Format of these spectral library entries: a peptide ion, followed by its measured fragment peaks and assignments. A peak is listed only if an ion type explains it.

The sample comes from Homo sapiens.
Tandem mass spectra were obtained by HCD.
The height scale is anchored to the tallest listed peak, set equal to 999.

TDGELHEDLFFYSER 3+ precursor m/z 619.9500
110.071	170 (H immonium)
120.081	999 (F immonium)
136.075	268 (Y immonium)
175.119	307 (y1+)
189.087	165 (a2+)
217.081	199 (b2+)
251.150	97 (LH internal)
374.165	74 (y3-NH3+)
382.134	87 (HED internal)
391.193	447 (y3+)
495.219	93 (LHED internal)
537.233	73 (y4-NH3+)
554.256	910 (y4+)
671.804	146 (y10++)
701.323	834 (y5+)
848.392	215 (y6+)
897.358	147 (b8+)
961.476	113 (y7+)
992.429	81 (b9-H2O+)
1010.439	198 (b9+)
1076.502	162 (y8+)
1157.506	77 (b10+)
1205.544	158 (y9+)
Estimated confidence: 99%

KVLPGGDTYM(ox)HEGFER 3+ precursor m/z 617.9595
110.071	243 (H immonium)
136.076	236 (Y immonium)
175.119	380 (y1+)
210.160	152 (b2-H2O+)
211.144	164 (b2-NH3+)
313.260	172 (a3+)
323.243	250 (b3-H2O+)
327.129	450 (PGGD internal)
341.254	242 (b3+)
504.547	123 (y13+++)
508.250	639 (y4+)
593.251	119 (y9++)
637.293	345 (y5+)
675.788	157 (y12-CH4SO++)
676.289	158 (y12-CH4SO++ M+1)
707.789	156 (y12++)
724.313	999 (y13-CH4SO++)
747.308	179 (y13-H2O++)
756.312	668 (y13++)
774.349	436 (y6+)
857.389	298 (y7-CH4SO+)
921.387	89 (y7+)
1020.450	172 (y8-CH4SO+)
1121.505	128 (y9-CH4SO+)
Estimated confidence: 99%

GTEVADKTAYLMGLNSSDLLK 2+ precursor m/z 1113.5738
129.102	816 (y1-H2O+)
130.086	364 (y1-NH3+)
141.066	242 (b2-H2O+)
147.113	610 (y1+)
159.076	264 (b2+)
260.196	512 (y2+)
270.108	781 (b3-H2O+)
288.118	945 (b3+)
373.280	573 (y3+)
387.186	572 (b4+)
430.229	229 (a5+)
440.214	296 (b5-H2O+)
458.224	398 (b5+)
488.306	246 (y4+)
573.250	377 (b6+)
662.370	330 (y6+)
701.346	331 (b7+)
776.412	463 (y7+)
802.392	649 (b8+)
827.447	326 (y15++)
827.947	396 (y15++ M+1)
855.419	340 (b9-H2O+)
873.429	506 (b9+)
946.518	999 (y9+)
1036.492	454 (b10+)
1077.560	790 (y10+)
1104.563	407 (parent-H2O++)
1105.064	675 (parent-NH3++)
1149.575	350 (b11+)
1190.646	569 (y11+)
1280.618	442 (b12+)
1353.706	665 (y12+)
1424.742	527 (y13+)
1525.793	653 (y14+)
Estimated confidence: 99%

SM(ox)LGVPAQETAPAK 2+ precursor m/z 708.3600
129.103	63 (y1-H2O+)
235.075	296 (b2+)
297.156	67 (PAQ internal)
315.203	121 (y3+)
348.159	62 (b3+)
386.241	47 (y4+)
387.170	104 (b4-H2O+)
405.180	186 (b4+)
426.200	57 (PAQE internal)
440.253	66 (b5-CH4SO+)
476.255	136 (a5+)
486.240	30 (b5-H2O+)
487.288	25 (y5+)
504.249	51 (b5+)
598.287	77 (PAQETA internal)
601.301	130 (b6+)
744.393	25 (y7+)
912.480	999 (y9+)
1181.650	66 (y12+)
Estimated confidence: 99%